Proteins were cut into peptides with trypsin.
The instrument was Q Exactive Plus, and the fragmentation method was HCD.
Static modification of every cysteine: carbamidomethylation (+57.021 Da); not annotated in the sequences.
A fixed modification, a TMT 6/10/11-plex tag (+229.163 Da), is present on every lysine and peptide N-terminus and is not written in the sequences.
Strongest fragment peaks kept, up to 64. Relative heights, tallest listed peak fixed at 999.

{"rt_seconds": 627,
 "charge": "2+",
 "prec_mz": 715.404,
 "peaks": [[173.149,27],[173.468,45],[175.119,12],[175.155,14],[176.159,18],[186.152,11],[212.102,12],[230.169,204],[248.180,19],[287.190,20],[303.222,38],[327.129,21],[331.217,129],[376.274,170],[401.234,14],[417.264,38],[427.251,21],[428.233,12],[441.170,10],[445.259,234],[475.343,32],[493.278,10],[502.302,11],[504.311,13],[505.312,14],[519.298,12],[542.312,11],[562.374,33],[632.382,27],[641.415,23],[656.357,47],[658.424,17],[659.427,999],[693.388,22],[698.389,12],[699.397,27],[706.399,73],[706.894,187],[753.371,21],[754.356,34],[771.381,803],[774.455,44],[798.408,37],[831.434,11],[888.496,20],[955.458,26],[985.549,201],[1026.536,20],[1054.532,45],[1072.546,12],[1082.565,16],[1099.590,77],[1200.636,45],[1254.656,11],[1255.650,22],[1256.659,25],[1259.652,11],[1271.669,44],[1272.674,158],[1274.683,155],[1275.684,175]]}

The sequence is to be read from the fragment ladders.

In neutral form, the 2+ precursor at m/z 715.404 has a mass of 1428.793 Da.

y series, read from the C-terminus, beginning at water plus a proton (19.018):
y1 376.274: +357.256 = K(+229.16)
y2 475.343: +99.069 = V
y3 562.374: +87.031 = S
y4 659.427: +97.053 = P
y5 774.455: +115.028 = D
y6 888.496: +114.041 = N
y7 985.549: +97.053 = P
y8 1099.590: +114.041 = N
What is left from the last y ion to MH+: 330.21 = T with the terminal +229.16

b series read N-terminus first; origin at a proton (1.007):
b1 331.217: +330.210 = T with the terminal +229.16
b2 445.259: +114.042 = N
b3 542.312: +97.053 = P
b4 656.357: +114.045 = N
b5 771.381: +115.024 = D
b7 955.458: +184.077 = a gap (could be P + S, in either order)
b8 1054.532: +99.074 = V
From the end of the b ladder to the whole peptide (MH+, less water): 357.26 = K(+229.16)

The spectrum matches TNPNDPSVK, whose calculated mass is 1428.798 Da.

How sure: 99%
Explained peaks:
y4	659.427
b5	771.381
b2	445.259
tag ion	230.169
y7	985.549
parent-NH3++	706.894
y1	376.274
b1	331.217
y8	1099.590
parent-H2O++	706.399
b4	656.357
b8	1054.532
y5	774.455
a2	417.264
a1	303.222
b5-NH3	754.356
y3	562.374
y2	475.343
b7	955.458
y4-H2O	641.415
int PND	327.129
b5-H2O	753.371
b2-H2O	427.251
a8	1026.536
y6	888.496
y8-NH3	1082.565
int NP	212.102
b2-NH3	428.233
b3	542.312
y7++	493.278
int NPND	441.170